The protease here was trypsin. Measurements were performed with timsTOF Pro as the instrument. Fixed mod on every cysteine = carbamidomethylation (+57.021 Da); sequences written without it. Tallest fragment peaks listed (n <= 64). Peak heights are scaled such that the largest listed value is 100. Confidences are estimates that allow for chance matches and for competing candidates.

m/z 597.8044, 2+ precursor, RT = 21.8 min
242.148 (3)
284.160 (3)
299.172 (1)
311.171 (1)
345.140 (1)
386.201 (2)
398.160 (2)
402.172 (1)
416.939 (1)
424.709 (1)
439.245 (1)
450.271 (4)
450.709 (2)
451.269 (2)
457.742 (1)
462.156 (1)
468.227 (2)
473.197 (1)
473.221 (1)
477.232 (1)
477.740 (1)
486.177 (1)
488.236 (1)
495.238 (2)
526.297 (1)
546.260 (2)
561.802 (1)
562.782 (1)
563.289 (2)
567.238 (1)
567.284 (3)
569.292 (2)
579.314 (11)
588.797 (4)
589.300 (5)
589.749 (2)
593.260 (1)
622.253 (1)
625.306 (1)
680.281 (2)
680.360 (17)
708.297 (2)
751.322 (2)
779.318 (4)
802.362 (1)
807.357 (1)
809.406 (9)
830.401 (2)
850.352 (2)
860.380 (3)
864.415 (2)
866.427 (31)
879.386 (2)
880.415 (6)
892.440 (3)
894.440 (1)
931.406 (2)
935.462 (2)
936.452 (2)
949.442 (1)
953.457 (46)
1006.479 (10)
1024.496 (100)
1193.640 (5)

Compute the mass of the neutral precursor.
A neutral mass of 1193.594 Da follows from (m/z − 1.00728) × 2.

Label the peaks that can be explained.
y(4)+ 450.271; y(5)+ +E 579.314; y(6)+ +T 680.360; y(7)+ +E 809.406; y(8)+ +G 866.427; y(9)+ +S 953.457; y(9)++ 477.232; y(10)+ +A 1024.496; b(3)+ +AVA 242.148; b(5)+ +SG 386.201; b(9)+ 802.362; y(8)-H2O++ 424.709; y(9)-H2O++ 468.227; y(10)-H2O+ 1006.479; b(4)-H2O+ 311.171; b(10)-H2O+ 931.406; p-H2O++ 588.797; int(ASGE) 345.140; p-H2O++ isotope 589.300

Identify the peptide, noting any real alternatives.
AVASGETEGFVK - secure

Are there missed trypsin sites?
Zero missed sites.

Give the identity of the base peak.
The signal at m/z 1024.496 is annotated y(10)+: the last 10 residues (ASGETEGFVK), charge 1+.

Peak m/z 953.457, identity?
Peak at m/z 953.457, assigned y(9)+: the last 9 residues (SGETEGFVK), charge 1+.